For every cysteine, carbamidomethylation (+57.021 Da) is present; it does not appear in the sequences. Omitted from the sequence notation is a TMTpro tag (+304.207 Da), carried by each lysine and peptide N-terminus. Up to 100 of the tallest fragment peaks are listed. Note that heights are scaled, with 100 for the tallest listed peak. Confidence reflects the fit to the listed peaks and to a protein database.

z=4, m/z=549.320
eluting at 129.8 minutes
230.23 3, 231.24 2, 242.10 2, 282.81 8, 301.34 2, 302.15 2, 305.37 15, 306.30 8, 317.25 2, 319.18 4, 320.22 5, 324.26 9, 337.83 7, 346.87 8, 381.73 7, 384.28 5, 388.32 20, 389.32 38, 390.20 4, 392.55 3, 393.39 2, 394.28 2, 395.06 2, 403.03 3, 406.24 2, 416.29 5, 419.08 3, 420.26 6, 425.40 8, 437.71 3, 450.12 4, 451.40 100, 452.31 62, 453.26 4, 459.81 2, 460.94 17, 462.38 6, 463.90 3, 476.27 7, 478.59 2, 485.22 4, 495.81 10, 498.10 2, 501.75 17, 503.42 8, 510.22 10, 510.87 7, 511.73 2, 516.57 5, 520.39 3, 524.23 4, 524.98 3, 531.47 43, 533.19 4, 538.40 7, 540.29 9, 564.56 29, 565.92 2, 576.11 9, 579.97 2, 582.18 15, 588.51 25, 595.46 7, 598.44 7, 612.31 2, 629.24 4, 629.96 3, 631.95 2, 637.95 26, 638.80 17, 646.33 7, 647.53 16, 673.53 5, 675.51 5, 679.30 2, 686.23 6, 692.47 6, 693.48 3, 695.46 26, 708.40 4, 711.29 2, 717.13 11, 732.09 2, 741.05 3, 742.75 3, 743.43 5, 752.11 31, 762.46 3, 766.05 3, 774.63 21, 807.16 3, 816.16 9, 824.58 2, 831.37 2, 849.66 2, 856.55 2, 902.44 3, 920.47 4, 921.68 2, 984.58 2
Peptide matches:
1. DQVDSAVQELLQLK | 99%
Chemical formula: C84[13C]14H166N20[15N]4O31
Calculated monoisotopic mass: 2193.2502 Da
Taxon: Mus musculus
Stretches of unproven order: Q2-V3, S5-A6, Q8-L10
Labelled peaks: y1 +K 451.40, y2 +L 564.56, y3 2+ +Q 346.87, y7 2+ 588.51, y8 2+ +V 637.95, y10 2+ +SA 717.13, y11 2+ +D 774.63, b1 +D 420.26, b3 +QV 647.53, b4 +D 762.46, b6 2+ +SA 460.94, b7 2+ +V 510.22, b10 2+ +QEL 695.46, b11 2+ +L 752.11, b12 2+ +Q 816.16, b2-NH3 531.47, a2 520.39

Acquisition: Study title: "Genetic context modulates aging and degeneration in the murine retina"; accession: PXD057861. Source species: Mus musculus. Sample details: material: retina; mixed conditions: nine mouse strains at 4, 12 and 18 months, both sexes, plus pooled carrier channel. The protein sample was treated with trypsin for digestion. How were the spectra acquired? On Orbitrap Eclipse, using CID. Fragment m/z values are accurate only to about 0.5.